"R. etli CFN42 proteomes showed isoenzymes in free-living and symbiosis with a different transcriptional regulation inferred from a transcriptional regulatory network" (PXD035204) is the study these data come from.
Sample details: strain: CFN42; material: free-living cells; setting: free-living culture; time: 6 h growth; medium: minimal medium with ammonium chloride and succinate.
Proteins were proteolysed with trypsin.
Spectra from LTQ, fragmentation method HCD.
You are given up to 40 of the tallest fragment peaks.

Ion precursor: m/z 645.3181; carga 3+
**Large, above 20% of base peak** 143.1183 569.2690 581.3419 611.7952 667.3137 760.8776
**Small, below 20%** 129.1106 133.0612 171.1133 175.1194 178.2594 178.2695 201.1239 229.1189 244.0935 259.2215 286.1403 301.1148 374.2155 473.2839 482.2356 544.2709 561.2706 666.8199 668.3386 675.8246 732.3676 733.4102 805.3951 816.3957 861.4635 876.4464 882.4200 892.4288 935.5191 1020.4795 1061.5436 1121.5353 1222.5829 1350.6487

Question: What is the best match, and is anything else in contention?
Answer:
* GIN[Deamidated]QGLQTTQSHVSSGYR (prob. 95%)
* GINQ[Deamidated]GLQTTQSHVSSGYR (prob. 5%)
These differ only in where the modification sits.

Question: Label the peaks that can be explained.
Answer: 143.1183 (a2+); 760.8776 (y14++); 667.3137 (y12-NH3++); 569.2690 (y5+); 611.7952 (y11++); 1222.5829 (y11+); 892.4288 (y8+); 171.1133 (b2+); 1121.5353 (y10+); 668.3386 (y6+); 229.1189 (IN[Deamidated] internal); 675.8246 (y12++); 244.0935 (N[Deamidated]Q internal); 301.1148 (N[Deamidated]QG internal); 882.4200 (y16++); 805.3951 (y7+); 816.3957 (y15-NH3++); 666.8199 (y12-H2O++); 1020.4795 (y9+); 732.3676 (y13++); 175.1194 (y1+); 201.1239 (IN[Deamidated]-CO internal); 286.1403 (b3+); 561.2706 (y10++); 1350.6487 (y12+); 482.2356 (y4+)